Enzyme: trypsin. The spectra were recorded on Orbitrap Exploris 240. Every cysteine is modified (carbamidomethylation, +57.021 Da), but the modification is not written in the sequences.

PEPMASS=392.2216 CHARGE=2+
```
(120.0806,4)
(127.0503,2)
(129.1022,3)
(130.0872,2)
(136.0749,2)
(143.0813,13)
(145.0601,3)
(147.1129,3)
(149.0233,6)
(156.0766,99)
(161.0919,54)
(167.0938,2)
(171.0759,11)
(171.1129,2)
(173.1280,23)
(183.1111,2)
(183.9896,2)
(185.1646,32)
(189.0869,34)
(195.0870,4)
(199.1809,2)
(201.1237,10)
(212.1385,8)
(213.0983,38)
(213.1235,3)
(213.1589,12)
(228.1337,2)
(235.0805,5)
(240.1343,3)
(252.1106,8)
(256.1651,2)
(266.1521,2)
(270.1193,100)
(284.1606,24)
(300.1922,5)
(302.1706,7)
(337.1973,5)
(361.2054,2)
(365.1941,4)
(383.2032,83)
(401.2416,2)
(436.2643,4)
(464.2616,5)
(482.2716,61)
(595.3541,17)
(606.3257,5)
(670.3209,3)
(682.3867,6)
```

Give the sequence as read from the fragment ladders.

Precursor: m/z 392.2216; charge: 2+; neutral mass: 782.429 Da.

y ladder as read from the C-terminus, with water plus a proton (19.018) as the base:
y1 156.0766: +137.0588 = H
y2 213.0983: +57.0217 = G
y3 270.1193: +57.0210 = G
y4 383.2032: +113.0839 = L/I
y5 482.2716: +99.0684 = V
y6 595.3541: +113.0825 = L/I
y7 682.3867: +87.0326 = S
Last y -> MH+ (whole peptide): 101.05 = T

b ladder from the N-terminus, baseline proton = 1.007:
b2 189.0869: +188.0796 = possibly G + M, or S + T (order not shown)
b3 302.1706: +113.0837 = L/I
b4 401.2416: +99.0710 = V

Calculated mass 782.429 Da; matched peptide TSIVIGGH. Note that the steps do not separate L from I.

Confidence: 99%
Fragment matches: 156.0766 is y1 | 213.0983 is y2 | 270.1193 is y3 | 383.2032 is y4 | 482.2716 is y5 | 595.3541 is y6 | 682.3867 is y7 | 189.0869 is b2 | 302.1706 is b3 | 401.2416 is b4 | 195.0870 is y2-H2O | 252.1106 is y3-H2O | 365.1941 is y4-H2O | 171.0759 is b2-H2O | 284.1606 is b3-H2O | 161.0919 is a2 | 171.1129 is int. IG | 173.1280 is int. SI-CO | 183.1111 is int. SI-H2O | 185.1646 is int. IV-CO | 201.1237 is int. SI | 213.1589 is int. IV | 228.1337 is int. IGG | 300.1922 is int. SIV